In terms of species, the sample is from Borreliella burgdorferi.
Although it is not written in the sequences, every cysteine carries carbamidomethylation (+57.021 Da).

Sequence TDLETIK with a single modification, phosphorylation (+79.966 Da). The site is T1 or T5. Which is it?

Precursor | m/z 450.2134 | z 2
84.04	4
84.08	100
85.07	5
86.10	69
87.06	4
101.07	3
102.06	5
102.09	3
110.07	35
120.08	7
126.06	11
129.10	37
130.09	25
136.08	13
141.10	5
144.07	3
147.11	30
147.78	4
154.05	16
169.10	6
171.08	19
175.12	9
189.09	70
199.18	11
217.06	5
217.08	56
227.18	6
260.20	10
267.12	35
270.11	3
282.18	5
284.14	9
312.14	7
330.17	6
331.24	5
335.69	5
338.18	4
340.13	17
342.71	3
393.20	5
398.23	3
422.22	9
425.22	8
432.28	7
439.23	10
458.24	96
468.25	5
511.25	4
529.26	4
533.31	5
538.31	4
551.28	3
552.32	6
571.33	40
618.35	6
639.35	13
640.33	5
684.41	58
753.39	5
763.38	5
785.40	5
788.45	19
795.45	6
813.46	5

Placement on T5 fits b2 at 217.08 and b3 at 330.17; placement on T1 does not. The modification resides on T5; written in full, TDLET[Phospho]IK.

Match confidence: very strong, 98%
Ion assignments: 147.11: y1; 260.20: y2; 217.08: b2; 330.17: b3; 129.10: y1-18; 130.09: y1-17; 189.09: a2; 84.04: imm. E-18; 84.08: imm. K-17; 86.10: imm. L/I; 102.06: imm. E